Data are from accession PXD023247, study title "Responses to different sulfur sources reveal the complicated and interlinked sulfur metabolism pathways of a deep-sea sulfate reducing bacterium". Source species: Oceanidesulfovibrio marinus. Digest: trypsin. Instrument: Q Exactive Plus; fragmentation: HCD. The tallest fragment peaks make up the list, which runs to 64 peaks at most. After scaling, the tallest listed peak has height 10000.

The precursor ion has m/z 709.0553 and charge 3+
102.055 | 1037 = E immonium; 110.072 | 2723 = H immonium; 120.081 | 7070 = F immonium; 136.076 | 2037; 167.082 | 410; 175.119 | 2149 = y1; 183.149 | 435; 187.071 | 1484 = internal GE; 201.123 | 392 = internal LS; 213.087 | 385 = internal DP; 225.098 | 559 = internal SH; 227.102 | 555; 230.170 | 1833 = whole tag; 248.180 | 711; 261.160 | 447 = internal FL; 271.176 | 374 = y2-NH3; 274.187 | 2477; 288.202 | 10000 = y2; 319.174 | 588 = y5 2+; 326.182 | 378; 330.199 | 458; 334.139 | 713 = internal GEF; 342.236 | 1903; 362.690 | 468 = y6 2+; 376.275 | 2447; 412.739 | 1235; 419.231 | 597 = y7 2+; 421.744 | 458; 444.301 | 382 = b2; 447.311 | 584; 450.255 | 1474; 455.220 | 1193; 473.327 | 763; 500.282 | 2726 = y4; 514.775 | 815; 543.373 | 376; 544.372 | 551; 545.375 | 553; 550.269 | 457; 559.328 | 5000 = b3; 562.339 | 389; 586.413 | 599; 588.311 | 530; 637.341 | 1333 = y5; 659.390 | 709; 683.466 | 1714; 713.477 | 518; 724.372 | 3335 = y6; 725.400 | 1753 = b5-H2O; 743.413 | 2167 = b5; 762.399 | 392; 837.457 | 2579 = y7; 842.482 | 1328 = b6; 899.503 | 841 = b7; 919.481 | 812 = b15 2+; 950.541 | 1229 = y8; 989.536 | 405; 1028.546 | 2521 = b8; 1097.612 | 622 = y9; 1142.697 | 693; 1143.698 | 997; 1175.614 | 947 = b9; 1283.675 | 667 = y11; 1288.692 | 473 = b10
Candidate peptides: {"[TMT6plex]-TLDPSVGEFLLSHPDIR": "99%"}
Molecular formula: C93[13C]4H154N23[15N]O29
Mass error: +1.1 ppm
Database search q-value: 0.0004
Taxon: Oceanidesulfovibrio marinus
Observed mass: 2124.144 Da
Specificity: one end was not made by the enzyme
Order not shown by the fragments: T1-L2, P4-S5, P14-D15